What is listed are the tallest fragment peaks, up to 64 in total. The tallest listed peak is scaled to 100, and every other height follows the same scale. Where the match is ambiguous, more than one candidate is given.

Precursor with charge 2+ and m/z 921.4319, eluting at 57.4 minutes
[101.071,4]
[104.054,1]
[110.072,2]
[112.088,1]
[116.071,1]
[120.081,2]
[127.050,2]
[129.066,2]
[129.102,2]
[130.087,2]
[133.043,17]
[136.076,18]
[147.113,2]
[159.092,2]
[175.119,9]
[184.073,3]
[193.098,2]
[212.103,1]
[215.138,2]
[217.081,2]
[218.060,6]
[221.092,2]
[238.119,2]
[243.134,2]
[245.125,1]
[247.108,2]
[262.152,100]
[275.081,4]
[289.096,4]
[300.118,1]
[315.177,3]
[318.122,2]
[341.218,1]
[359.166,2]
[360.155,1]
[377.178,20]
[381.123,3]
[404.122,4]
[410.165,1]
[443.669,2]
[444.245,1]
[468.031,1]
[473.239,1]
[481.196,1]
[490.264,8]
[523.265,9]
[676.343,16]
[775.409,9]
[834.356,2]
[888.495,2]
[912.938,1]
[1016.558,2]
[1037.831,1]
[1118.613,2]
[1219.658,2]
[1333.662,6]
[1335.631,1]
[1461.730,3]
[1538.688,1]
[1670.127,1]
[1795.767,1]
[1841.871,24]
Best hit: YGC(+57.02)GADTTQLVWIN(+0.98)SR
Conf.: 99%
Mods: carbamidomethylation on C3 and deamidation on N14 | Chemical formula: C79H120N22O27S | Bond coverage: 10 of 15 | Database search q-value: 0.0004 | Measured neutral mass: 1840.849 Da
Fragment matches:
[101.071,4] <Q immonium>
[104.054,1] <n/a>
[110.072,2] <n/a>
[112.088,1] <R-NH3 immonium>
[116.071,1] <n/a>
[120.081,2] <n/a>
[127.050,2] <n/a>
[129.066,2] <internal GA>
[129.102,2] <n/a>
[130.087,2] <n/a>
[133.043,17] <C(cam) immonium>
[136.076,18] <Y immonium>
[147.113,2] <n/a>
[159.092,2] <W immonium>
[175.119,9] <y1>
[184.073,3] <n/a>
[193.098,2] <a2>
[212.103,1] <n/a>
[215.138,2] <n/a>
[217.081,2] <internal DT>
[218.060,6] <internal GC(+57.02)>
[221.092,2] <b2>
[238.119,2] <n/a>
[243.134,2] <n/a>
[245.125,1] <y2-NH3>
[247.108,2] <n/a>
[262.152,100] <y2>
[275.081,4] <internal GC(+57.02)G>
[289.096,4] <internal C(+57.02)GA>
[300.118,1] <n/a>
[315.177,3] <n/a>
[318.122,2] <n/a>
[341.218,1] <internal QLV>
[359.166,2] <y3-H2O>
[360.155,1] <y3-NH3>
[377.178,20] <y3>
[381.123,3] <b3>
[404.122,4] <internal C(+57.02)GAD>
[410.165,1] <n/a>
[443.669,2] <n/a>
[444.245,1] <internal TTQL>
[468.031,1] <n/a>
[473.239,1] <y4-NH3>
[481.196,1] <n/a>
[490.264,8] <y4>
[523.265,9] <n/a>
[676.343,16] <y5>
[775.409,9] <y6>
[834.356,2] <n/a>
[888.495,2] <y7>
[912.938,1] <n/a>
[1016.558,2] <y8>
[1037.831,1] <n/a>
[1118.613,2] <n/a>
[1219.658,2] <n/a>
[1333.662,6] <n/a>
[1335.631,1] <n/a>
[1461.730,3] <y13>
[1538.688,1] <n/a>
[1670.127,1] <n/a>
[1795.767,1] <n/a>
[1841.871,24] <n/a>

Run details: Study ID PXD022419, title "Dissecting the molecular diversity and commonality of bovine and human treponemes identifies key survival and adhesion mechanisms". The sample: material: cell pellet. The peptides result from digestion with trypsin. The experiment used Q Exactive as its mass spectrometer.